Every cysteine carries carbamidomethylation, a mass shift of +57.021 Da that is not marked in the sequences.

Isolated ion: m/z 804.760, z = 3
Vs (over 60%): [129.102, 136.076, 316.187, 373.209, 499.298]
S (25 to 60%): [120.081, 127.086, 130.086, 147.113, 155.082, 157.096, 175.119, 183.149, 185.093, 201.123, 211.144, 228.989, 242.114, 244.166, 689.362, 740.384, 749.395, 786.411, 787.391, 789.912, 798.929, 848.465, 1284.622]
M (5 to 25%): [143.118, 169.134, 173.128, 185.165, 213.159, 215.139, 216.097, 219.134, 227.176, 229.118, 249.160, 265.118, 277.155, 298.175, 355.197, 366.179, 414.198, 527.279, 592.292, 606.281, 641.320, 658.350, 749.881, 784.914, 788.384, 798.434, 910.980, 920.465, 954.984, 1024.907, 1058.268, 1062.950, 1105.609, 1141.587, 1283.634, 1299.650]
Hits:
#1 EYEKEIIHVSAPTVVGSSIGPSL (prob. 90%)
Molecular formula: C108H174N26O36; Intensity explained: 36%; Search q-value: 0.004; Peptide ends: one end was not made by the enzyme; Stretches of unproven order: E1-V9, S10-A11, P12-T13, G16-S17, S18-I19, S22-L23
Explained peaks: immonium Y (136.076), y2-18 (201.123), y2 (219.134), int. GPS (242.114), a2 (265.118), y3-18 (298.175), y3 (316.187), y4-18 (355.197), y4 (373.209), b11-18^2+ (641.320), b13-18^2+ (740.384), b13^2+ (749.395), b14-18^2+ (789.912), y9-18 (798.434), b14^2+ (798.929), b15^2+ (848.465), b17^2+ (920.465), b18-18^2+ (954.984), b9 (1141.587), b11 (1299.650)

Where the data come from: Conditions of this sample: organism: Metallosphaera javensis; material: whole cells; treatment: none (host monoculture). The digest was prepared with trypsin. Run on Orbitrap Exploris 480, fragmented with HCD.